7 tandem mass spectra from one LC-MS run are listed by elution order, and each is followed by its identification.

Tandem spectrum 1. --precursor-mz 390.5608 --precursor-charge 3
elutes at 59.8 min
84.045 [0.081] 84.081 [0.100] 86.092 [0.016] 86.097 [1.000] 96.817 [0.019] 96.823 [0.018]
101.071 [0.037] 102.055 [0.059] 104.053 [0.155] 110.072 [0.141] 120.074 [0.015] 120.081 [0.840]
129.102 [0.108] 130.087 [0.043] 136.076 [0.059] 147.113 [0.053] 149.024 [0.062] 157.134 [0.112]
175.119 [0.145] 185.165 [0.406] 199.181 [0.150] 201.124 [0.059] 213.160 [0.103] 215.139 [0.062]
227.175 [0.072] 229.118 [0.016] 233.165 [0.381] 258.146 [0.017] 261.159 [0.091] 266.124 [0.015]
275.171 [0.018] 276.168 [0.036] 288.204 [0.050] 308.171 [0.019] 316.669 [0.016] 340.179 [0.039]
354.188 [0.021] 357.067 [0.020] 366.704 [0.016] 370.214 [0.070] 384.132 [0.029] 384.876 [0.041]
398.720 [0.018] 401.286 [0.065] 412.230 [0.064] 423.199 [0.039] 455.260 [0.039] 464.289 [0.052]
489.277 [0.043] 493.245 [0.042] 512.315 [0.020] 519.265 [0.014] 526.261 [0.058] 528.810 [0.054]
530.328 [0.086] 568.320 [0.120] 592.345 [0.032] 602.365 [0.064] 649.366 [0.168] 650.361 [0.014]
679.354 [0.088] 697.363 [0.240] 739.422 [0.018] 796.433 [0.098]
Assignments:
  147.113 y1
  275.171 y2
  412.230 y3
  568.320 y5
  697.363 y6
  796.433 y7
  398.720 y7^2+
  455.260 y8^2+
  261.159 b2
  129.102 y1-H2O
  130.087 y1-NH3
  258.146 y2-NH3
  679.354 y6-H2O
  340.179 y6-H2O^2+
  233.165 a2
  185.165 internal LV-CO
  199.181 internal LL-CO
  201.124 internal VE-CO
  213.160 internal LV
  227.175 internal LL
  229.118 internal VE
  266.124 internal HQ
  423.199 internal EGVH
  84.045 immonium E-H2O
  84.081 immonium K-NH3
  86.097 immonium L/I
  101.071 immonium Q
  102.055 immonium E
  110.072 immonium H
  120.081 immonium F
Likeliest peptide: FLLVEGVHQK (prob. 0.99)
Modified residues: none
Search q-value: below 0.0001

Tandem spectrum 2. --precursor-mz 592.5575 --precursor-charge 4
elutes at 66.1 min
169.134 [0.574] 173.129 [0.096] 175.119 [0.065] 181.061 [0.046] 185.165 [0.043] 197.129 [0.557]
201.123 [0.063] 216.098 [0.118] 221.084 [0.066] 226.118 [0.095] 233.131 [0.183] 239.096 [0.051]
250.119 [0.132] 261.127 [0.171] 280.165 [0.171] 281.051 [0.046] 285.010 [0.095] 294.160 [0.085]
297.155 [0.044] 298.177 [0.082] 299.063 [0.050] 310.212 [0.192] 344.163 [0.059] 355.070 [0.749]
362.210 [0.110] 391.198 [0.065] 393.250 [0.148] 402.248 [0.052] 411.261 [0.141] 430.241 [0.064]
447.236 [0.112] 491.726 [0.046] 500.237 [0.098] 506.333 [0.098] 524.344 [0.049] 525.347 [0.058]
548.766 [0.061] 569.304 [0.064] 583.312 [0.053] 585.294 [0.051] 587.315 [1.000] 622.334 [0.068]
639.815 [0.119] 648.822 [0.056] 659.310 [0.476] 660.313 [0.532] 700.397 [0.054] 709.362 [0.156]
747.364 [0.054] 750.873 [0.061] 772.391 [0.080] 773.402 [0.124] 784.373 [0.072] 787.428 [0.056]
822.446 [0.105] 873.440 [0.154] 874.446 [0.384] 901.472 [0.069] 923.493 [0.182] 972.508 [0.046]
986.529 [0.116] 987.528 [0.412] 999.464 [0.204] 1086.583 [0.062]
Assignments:
  362.210 y4
  587.315 y6
  294.160 y6^2+
  700.397 y7
  787.428 y8
  901.472 y9
  972.508 y10
  216.098 b2
  999.464 b9
  500.237 b9^2+
  548.766 b10^2+
  648.822 b12^2+
  569.304 y6-H2O
  491.726 b9-NH3^2+
  639.815 b12-H2O^2+
  280.165 internal PVT-H2O
  297.155 internal PQA
  298.177 internal PVT
Likeliest peptide: SQTVHFQGNPVTVANSIPQAGSK (prob. 0.90)
Modified residues: none
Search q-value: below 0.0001
Probable second peptide in the scan: PVITLPDGSQR/2 at m/z 591.83, with y1 175.119, b2 197.129, b3 310.212, b4 411.261, b5 524.344, y6 659.310, y7 772.391, y8 873.440, y9 986.529

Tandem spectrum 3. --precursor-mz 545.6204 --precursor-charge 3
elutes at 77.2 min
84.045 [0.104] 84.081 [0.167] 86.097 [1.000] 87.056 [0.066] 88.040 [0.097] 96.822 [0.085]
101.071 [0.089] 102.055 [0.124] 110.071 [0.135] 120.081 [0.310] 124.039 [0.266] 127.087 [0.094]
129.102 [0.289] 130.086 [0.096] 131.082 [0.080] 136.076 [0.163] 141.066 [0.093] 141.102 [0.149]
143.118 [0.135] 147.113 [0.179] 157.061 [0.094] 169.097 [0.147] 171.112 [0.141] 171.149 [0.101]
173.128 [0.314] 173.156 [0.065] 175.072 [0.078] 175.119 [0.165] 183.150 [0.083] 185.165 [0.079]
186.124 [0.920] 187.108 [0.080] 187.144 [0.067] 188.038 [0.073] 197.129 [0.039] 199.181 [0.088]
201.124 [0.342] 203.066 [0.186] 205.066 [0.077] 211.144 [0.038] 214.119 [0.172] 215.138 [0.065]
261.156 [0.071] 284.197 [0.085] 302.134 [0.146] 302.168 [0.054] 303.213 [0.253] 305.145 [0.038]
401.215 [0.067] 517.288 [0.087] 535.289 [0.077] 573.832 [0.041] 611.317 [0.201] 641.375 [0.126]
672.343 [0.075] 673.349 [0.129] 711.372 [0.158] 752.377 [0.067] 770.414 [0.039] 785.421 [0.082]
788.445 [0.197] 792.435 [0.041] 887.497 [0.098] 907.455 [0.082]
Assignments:
  175.119 y1
  303.213 y2
  792.435 y6
  907.455 y7
  611.317 y11^2+
  711.372 y13^2+
  214.119 b2
  401.215 y3-NH3
  87.056 a1
  186.124 a2
  84.081 immonium K-NH3
  86.097 immonium L/I
  88.040 immonium D
  120.081 immonium F
Likeliest peptide: NVSLTGGVDNLFDKR (prob. 0.90)
Modified residues: none
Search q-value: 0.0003

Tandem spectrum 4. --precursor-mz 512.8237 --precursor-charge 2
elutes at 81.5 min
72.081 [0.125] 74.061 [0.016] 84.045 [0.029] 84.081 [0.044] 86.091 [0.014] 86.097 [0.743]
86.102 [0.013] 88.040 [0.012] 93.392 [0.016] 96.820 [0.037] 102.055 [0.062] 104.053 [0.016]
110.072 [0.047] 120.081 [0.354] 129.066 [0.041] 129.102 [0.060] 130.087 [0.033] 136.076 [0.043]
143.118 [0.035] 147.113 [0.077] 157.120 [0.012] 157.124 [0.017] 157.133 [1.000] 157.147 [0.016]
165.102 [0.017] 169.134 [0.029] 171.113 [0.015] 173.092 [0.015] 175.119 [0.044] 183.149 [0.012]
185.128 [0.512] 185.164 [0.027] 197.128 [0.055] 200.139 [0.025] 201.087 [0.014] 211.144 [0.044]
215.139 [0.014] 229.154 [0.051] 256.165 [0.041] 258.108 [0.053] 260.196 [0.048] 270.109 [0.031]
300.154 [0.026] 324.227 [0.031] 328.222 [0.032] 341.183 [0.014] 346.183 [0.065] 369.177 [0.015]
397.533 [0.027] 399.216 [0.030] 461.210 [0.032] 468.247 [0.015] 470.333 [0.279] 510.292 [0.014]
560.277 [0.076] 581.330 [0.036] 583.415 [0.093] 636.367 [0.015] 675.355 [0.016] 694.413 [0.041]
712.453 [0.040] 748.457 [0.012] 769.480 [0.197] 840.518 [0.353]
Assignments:
  147.113 y1
  260.196 y2
  470.333 y4
  583.415 y5
  712.453 y6
  769.480 y7
  840.518 y8
  185.128 b2
  256.165 b3
  129.102 y1-H2O
  130.087 y1-NH3
  157.133 a2
  129.066 internal AG
  183.149 internal LP-CO
  211.144 internal LP
  258.108 internal AGE
  300.154 internal GEL
  324.227 internal LPL
  84.045 immonium E-H2O
  84.081 immonium K-NH3
  86.097 immonium L/I
  102.055 immonium E
Likeliest peptide: ALAGELPLLK (prob. 0.99)
Modified residues: none
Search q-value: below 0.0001

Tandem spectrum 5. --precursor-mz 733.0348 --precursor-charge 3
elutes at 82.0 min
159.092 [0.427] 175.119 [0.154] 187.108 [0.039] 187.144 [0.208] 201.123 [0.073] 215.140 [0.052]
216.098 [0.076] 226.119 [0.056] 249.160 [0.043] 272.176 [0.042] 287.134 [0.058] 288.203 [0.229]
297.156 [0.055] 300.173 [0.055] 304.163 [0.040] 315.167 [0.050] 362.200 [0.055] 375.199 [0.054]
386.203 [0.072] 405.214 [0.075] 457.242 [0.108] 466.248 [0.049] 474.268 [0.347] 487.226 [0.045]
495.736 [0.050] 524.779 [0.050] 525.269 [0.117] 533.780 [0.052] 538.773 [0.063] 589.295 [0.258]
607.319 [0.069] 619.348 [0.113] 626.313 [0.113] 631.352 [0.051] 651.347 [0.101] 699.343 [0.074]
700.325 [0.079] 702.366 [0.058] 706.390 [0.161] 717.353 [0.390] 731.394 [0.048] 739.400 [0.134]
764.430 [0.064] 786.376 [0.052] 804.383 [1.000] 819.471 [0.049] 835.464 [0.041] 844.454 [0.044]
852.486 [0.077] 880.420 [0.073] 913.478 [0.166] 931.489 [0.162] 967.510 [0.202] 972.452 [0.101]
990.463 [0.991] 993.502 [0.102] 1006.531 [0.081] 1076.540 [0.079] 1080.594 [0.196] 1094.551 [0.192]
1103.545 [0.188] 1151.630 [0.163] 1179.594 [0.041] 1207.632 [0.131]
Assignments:
  175.119 y1
  288.203 y2
  474.268 y4
  589.295 y5
  717.353 y6
  804.383 y7
  990.463 y8
  495.736 y8^2+
  1103.545 y9
  215.140 b2
  619.348 b5
  844.454 b8
  931.489 b9
  466.248 b9^2+
  1094.551 b10
  1207.632 b11
  457.242 y4-NH3
  699.343 y6-H2O
  700.325 y6-NH3
  786.376 y7-H2O
  972.452 y8-H2O
  487.226 y8-NH3^2+
  913.478 b9-H2O
  1076.540 b10-H2O
  538.773 b10-H2O^2+
  187.144 a2
  216.098 internal SQ
  226.119 internal PAG
  272.176 internal LW-CO
  300.173 internal LW
  405.214 internal KEF
  159.092 immonium W
Likeliest peptide: TIKEFPAGSYLWSQDGEIR (prob. 0.99)
Modified residues: none
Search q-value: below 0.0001
Probable second peptide in the scan: VSQALDILTYTNK/2 at m/z 733.40, with b2 187.108, b3 315.167, y3 362.200, b4 386.203, y4 525.269, y5 626.313, y6 739.400, y7 852.486, y8 967.510, y9 1080.594, y10 1151.630

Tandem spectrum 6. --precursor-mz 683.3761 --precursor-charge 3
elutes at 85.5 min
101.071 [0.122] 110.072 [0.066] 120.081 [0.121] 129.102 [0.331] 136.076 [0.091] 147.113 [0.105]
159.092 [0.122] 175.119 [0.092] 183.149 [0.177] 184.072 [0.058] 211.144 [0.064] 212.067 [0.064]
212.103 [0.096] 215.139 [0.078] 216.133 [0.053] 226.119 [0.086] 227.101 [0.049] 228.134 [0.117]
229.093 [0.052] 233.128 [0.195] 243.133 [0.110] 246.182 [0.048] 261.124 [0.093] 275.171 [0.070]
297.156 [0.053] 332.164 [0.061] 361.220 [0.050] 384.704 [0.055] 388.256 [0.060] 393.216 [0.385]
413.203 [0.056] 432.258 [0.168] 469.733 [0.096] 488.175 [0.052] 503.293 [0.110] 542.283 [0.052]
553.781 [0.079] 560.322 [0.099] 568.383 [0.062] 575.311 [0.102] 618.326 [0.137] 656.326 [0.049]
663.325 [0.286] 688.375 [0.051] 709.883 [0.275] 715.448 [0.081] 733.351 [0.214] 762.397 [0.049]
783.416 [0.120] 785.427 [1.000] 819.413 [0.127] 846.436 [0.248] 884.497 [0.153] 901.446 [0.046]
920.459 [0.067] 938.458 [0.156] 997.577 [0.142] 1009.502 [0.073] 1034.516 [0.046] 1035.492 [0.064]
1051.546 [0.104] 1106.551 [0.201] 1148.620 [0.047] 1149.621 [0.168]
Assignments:
  175.119 y1
  432.258 y4
  560.322 y5
  688.375 y6
  785.427 y7
  393.216 y7^2+
  884.497 y8
  997.577 y9
  243.133 b2
  542.283 b5
  656.326 b6
  938.458 b9
  1051.546 b10
  384.704 y7-NH3^2+
  920.459 b9-H2O
  1034.516 b10-NH3
  215.139 a2
  101.071 immonium Q
Likeliest peptide: LEEGLNPNAILVPQQGVTR (prob. 0.99)
Modified residues: none
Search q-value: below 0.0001
Probable second peptide in the scan: KVLNIFPSIDTGVC(cam)AASVR/3 at m/z 683.04, with y3 361.220, y5 503.293, b5 568.383, y6 663.325, b6 715.448, y7 762.397, y8 819.413, y10 1035.492

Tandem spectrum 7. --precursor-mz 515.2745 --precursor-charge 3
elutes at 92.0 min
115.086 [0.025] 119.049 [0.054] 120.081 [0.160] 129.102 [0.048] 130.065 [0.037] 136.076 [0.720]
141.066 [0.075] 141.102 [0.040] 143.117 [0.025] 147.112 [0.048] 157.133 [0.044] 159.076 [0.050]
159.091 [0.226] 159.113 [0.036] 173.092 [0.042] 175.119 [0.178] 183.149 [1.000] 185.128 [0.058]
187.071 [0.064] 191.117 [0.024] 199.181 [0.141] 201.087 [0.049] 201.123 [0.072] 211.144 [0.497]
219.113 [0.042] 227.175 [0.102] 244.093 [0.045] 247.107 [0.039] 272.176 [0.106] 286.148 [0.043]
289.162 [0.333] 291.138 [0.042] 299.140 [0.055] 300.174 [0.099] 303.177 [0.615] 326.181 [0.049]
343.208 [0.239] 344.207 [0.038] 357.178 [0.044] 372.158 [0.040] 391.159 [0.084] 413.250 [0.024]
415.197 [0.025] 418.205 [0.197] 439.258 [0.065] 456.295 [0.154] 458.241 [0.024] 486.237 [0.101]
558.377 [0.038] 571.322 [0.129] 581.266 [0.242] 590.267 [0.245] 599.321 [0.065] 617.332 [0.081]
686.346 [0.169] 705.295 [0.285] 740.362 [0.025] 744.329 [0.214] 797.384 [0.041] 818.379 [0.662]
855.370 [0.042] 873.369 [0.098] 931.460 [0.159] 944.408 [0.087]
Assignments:
  175.119 y1
  343.208 y3
  456.295 y4
  571.322 y5
  686.346 y6
  227.175 b2
  617.332 b6
  326.181 y3-NH3
  797.384 y7-NH3
  599.321 b6-H2O
  199.181 a2
  120.081 immonium F
Likeliest peptide: ILFAGDLQDDLPAR (prob. 0.99)
Modified residues: none
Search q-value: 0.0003
Probable second peptide in the scan: ADLWLAEYYDQR/3 at m/z 514.91, with b2 187.071, y2 303.177, y3 418.205, b4 486.237, y4 581.266, y5 744.329, y6 873.369, y7 944.408

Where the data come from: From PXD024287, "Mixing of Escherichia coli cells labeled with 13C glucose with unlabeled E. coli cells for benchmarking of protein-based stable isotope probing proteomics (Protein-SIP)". The sample is from Escherichia coli. Sample details: strain: K-12; material: cell pellet; medium: M9 minimal medium with glucose. Proteins were digested with trypsin. Mass spectrometer: Q Exactive Plus. Fragmentation method: HCD.